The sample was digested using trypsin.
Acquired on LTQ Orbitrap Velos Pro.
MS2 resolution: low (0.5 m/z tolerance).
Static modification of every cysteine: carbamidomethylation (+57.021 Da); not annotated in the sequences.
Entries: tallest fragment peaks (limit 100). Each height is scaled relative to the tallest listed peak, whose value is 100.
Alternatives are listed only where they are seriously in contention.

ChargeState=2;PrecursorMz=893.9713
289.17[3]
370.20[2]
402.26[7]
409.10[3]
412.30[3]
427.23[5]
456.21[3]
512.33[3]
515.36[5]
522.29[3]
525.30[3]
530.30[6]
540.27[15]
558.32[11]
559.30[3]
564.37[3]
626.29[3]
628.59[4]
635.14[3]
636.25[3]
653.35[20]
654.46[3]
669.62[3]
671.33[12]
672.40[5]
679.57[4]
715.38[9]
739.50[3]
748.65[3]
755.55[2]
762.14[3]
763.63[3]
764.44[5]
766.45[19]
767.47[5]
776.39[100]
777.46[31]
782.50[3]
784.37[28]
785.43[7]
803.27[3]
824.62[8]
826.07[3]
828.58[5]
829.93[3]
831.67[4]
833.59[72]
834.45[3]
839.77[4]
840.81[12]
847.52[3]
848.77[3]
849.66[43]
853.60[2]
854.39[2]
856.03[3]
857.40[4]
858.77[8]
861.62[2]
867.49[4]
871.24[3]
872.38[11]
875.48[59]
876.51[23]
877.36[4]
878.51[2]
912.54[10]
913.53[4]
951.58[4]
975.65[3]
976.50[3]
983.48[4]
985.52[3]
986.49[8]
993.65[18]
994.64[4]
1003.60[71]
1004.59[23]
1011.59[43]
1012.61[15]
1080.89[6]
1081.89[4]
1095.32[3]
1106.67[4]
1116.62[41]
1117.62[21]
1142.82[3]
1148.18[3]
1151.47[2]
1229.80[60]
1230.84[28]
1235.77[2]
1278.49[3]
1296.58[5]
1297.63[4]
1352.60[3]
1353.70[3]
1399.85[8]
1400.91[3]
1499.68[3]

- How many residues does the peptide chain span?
  It contains 17 residues.

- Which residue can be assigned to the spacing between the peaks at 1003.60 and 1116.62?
  A residue mass of 113.08, that of leucine or isoleucine (L/I), matches the observed gap of 113.02.

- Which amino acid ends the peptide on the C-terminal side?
  The residue is arginine (R).

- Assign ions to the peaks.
  m/z 564.37: y4
m/z 776.39: y6 +PD
m/z 875.48: y7 +V
m/z 1003.60: y8 +Q
m/z 1116.62: y9 +I
m/z 1229.80: y10 +L
m/z 1399.85: y12 +GI
m/z 764.44: y14²⁺ +GA
m/z 558.32: b7
m/z 671.33: b8 +L
m/z 784.37: b9 +I
m/z 912.54: b10 +Q
m/z 1011.59: b11 +V
m/z 1352.60: b14 +PDE
m/z 1499.68: b15 +F
m/z 985.52: y8-H2O
m/z 986.49: y8-NH3
m/z 370.20: b5-H2O
m/z 427.23: b6-H2O
m/z 540.27: b7-H2O
m/z 653.35: b8-H2O
m/z 766.45: b9-H2O
m/z 993.65: b11-H2O
m/z 289.17: a4
m/z 530.30: a7
m/z 559.30: b7 M+1
m/z 654.46: b8-H2O M+1
m/z 672.40: b8 M+1
m/z 767.47: b9-H2O M+1
m/z 777.46: y6 M+1
m/z 785.43: b9 M+1
m/z 876.51: y7 M+1
m/z 913.53: b10 M+1
m/z 1004.59: y8 M+1
m/z 1012.61: b11 M+1
m/z 1117.62: y9 M+1
m/z 1230.84: y10 M+1
m/z 1400.91: y12 M+1

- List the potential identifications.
  SGDGAGILIQVPDEFLR 0.99

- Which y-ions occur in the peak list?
  y4, y6, y7, y8, y9, y10, y12 and y14.

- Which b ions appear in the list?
  b7, b8, b9, b10, b11, b14 and b15.